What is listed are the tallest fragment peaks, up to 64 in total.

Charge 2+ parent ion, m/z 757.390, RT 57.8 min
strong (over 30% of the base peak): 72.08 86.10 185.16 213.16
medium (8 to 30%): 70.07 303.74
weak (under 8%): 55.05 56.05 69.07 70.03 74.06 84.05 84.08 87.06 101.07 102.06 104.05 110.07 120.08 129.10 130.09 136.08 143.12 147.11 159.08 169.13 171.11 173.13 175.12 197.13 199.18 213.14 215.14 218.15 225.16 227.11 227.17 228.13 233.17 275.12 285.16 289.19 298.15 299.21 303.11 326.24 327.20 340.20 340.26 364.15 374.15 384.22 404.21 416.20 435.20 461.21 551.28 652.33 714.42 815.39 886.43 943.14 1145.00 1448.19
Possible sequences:
1. VIIGGGMAYTFDAAK: secure, 99%
PTMs: none; Molecular formula: C69H108N16O20S; Monoisotopic mass: 1512.7647 Da; Share of listed intensity explained: 81%; Backbone bonds with an ion: 10 of 14; Observed mass: 1512.765 Da
Assigned peaks: y1 147.11 | y2 218.15 | y3 289.19 | y4 404.21 | y5 551.28 | y6 652.33 | y7 815.39 | y8 886.43 | b2 213.16 | b3 326.24 | y1-H2O 129.10 | y1-NH3 130.09 | a2 185.16 | IG-CO internal 143.12 | IG internal 171.11 | II-CO internal 199.18 | II internal 227.17 | IGG internal 228.13 | IGGG internal 285.16 | GGGM internal 303.11 | immonium V 72.08 | immonium T 74.06 | immonium K-NH3 84.08 | immonium L/I 86.10 | immonium M 104.05 | immonium F 120.08 | immonium Y 136.08

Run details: The sample is from Fructobacillus tropaeoli. The sample: strain: CRL 2034; material: cell-free extract; medium: MRSf; time: 24 h growth; extract: size-exclusion chromatography selenium peak fraction, trypsin digest. Peptides were produced with trypsin as the protease. Precursors were fragmented using HCD; instrument: Q Exactive HF.